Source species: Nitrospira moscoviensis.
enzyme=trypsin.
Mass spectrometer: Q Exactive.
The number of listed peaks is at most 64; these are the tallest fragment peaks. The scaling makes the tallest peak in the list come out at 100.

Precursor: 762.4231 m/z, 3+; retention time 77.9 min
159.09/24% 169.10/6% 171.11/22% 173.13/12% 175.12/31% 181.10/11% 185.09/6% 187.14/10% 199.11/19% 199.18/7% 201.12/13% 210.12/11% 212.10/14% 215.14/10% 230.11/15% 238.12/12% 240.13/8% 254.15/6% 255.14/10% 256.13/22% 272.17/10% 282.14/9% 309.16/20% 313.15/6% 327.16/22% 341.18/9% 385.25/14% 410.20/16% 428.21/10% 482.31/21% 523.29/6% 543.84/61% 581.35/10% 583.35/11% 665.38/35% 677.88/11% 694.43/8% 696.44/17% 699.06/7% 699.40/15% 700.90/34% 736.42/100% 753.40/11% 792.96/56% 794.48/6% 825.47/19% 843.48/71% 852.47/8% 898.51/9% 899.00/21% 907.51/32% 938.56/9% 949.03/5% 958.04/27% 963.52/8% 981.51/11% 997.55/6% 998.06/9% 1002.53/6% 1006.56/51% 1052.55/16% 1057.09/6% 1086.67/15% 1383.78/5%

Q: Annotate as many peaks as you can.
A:
y14++ 736.42
y16++ 843.48
y9++ 543.84
y15++ 792.96
y19++ 1006.56
y12++ 665.38
y13++ 700.90
y17++ 907.51
y1+ 175.12
y18++ 958.04
b3-H2O+ 256.13
internal-PTQ 327.16
internal-IG 171.11
y17-NH3++ 899.00
internal-PTQ-H2O 309.16
internal-TP 199.11
internal-TQ 230.11
y9+ 1086.67
y3+ 385.25
internal-TQ-H2O 212.10
internal-TP-H2O 181.10
internal-TPTQ 428.21
y5-NH3+ 581.35
internal-TI-CO 187.14
internal-TI 215.14
y17-H2O++ 898.51
y19-NH3++ 998.06
y6-NH3+ 694.43
y20++ 1057.09
y19-H2O++ 997.55
y13-NH3+ 1383.78
y18-H2O++ 949.03

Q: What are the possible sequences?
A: ATTPTQTIAAGADYLVIGRPIR
Conf.: confident, 99%

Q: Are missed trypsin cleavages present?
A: Missed sites: 0.